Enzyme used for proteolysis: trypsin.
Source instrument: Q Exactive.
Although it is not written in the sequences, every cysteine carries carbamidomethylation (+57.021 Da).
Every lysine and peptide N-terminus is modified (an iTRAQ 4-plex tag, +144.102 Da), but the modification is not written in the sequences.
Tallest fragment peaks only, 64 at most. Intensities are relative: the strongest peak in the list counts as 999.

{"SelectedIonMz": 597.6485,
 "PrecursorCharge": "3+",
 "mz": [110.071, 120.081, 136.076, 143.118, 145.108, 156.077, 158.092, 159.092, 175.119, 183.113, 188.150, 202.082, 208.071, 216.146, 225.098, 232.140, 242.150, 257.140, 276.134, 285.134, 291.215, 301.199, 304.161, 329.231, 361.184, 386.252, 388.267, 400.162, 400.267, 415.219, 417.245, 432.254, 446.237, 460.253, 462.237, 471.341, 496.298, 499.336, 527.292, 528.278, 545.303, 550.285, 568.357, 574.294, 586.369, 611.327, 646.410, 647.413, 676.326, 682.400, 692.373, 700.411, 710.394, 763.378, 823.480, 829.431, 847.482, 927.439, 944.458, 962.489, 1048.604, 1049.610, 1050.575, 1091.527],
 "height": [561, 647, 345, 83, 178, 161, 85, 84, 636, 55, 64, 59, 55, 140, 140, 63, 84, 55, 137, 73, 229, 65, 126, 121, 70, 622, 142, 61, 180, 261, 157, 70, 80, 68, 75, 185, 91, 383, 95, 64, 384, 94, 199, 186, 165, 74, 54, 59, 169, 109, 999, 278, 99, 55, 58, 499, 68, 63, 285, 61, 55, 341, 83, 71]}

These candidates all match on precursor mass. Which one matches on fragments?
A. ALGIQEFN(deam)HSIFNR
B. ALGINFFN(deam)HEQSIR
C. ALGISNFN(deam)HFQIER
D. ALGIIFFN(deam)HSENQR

Final answer: C, ALGISNFN(deam)HFQIER.

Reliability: 0.99
Fragment ions: 110.071 = H immonium; 120.081 = F immonium; 145.108 = whole tag; 158.092 = y1-NH3; 175.119 = y1; 188.150 = a1; 202.082 = int(SN); 216.146 = b1; 242.150 = int(QI); 257.140 = int(HF-CO); 276.134 = int(FQ); 285.134 = int(HF); 304.161 = y2; 329.231 = b2; 386.252 = b3; 400.162 = int(FN(deam)H); 415.219 = y6²⁺; 417.245 = y3; 462.237 = int(ISNF); 471.341 = a4; 499.336 = b4; 527.292 = y4-H2O; 528.278 = y4-NH3; 545.303 = y4; 550.285 = b9²⁺; 568.357 = b5-H2O; 586.369 = b5; 682.400 = b6-H2O; 692.373 = y5; 700.411 = b6; 829.431 = y6; 847.482 = b7; 927.439 = y7-NH3; 944.458 = y7; 1091.527 = y8